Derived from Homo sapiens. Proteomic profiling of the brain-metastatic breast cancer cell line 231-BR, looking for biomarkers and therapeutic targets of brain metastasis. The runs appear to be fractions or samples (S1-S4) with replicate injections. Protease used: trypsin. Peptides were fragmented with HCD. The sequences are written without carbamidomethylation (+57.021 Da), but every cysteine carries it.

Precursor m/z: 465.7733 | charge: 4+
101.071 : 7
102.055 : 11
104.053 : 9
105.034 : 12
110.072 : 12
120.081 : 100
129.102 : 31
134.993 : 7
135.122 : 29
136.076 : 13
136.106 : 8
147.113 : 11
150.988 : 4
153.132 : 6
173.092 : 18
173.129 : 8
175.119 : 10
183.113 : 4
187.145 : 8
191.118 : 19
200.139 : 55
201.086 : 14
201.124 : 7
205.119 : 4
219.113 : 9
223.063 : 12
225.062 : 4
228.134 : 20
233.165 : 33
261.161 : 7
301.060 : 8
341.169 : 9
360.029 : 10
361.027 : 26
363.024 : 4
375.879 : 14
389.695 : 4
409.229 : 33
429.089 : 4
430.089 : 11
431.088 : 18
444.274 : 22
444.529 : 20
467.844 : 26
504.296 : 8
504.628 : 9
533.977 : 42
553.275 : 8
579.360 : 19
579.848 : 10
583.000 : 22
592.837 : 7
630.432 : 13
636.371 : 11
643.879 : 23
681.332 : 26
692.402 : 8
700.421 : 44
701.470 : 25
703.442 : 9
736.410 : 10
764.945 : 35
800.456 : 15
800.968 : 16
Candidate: LFAELEIKRKEREAK (0.99)
Modified residues: none
Theoretical neutral mass: 1859.0629 Da
Error: +0.7 ppm
Cleavages seen: 7 of 14
From protein: DnaJ homolog subfamily C member 8 (DNAJC8, O75937)
Residues: 169-183
Species: Homo sapiens
Measured neutral mass: 1859.064 Da
Peak annotations:
120.08 immonium F
200.14 y2-H2O
700.42 y11++
533.98 y13+++
764.95 y12++
233.17 a2
129.10 y1-H2O
643.88 y10++
583.00 y14+++
579.36 y9++
800.46 y13++
147.11 y1
102.06 immonium E
261.16 b2
201.12 y2-NH3